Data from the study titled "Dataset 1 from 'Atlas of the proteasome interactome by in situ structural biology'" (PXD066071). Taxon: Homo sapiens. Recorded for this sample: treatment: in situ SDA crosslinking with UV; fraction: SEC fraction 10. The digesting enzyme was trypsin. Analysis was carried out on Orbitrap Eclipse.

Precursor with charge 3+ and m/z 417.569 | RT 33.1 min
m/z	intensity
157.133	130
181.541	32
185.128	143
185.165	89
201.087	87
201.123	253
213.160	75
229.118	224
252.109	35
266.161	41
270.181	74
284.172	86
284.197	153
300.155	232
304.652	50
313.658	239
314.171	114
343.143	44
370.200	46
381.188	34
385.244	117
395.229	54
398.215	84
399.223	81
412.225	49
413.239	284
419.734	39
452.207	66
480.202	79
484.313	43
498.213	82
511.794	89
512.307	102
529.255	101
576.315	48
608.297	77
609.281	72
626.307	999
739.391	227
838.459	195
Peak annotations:
| m/z | ion |
|---|---|
| 284.172 | y(2)+ |
| 398.215 | y(3)+ |
| 529.255 | y(4)+ |
| 626.307 | y(5)+ |
| 313.658 | y(5)++ |
| 739.391 | y(6)+ |
| 370.200 | y(6)++ |
| 838.459 | y(7)+ |
| 419.734 | y(7)++ |
| 511.794 | y(9)++ |
| 576.315 | y(10)++ |
| 229.118 | b(2)+ |
| 300.155 | b(3)+ |
| 413.239 | b(4)+ |
| 512.307 | b(5)+ |
| 266.161 | y(2)-H2O+ |
| 381.188 | y(3)-NH3+ |
| 609.281 | y(5)-NH3+ |
| 395.229 | b(4)-H2O+ |
| 201.123 | a(2)+ |
| 385.244 | a(4)+ |
| 484.313 | a(5)+ |
| 157.133 | internal-AI-CO |
| 185.128 | internal-AI |
| 185.165 | internal-IV-CO |
| 201.087 | internal-EA |
| 213.160 | internal-IV |
| 252.109 | internal-NH |
| 284.197 | internal-AIV |
| 314.171 | internal-EAI |
| 343.143 | internal-PMN |
| 480.202 | internal-PMNH |
ID: VEAIVLPMNHK
Confidence: 99%
Mods: none; Matched intensity: 90%; Bonds covered: 9 of 10; Protein: 26S proteasome regulatory subunit 6A (PSMC3, P17980); Taxon: Homo sapiens; Measured neutral mass: 1249.685 Da; Residues whose order the peaks leave open: H10-K11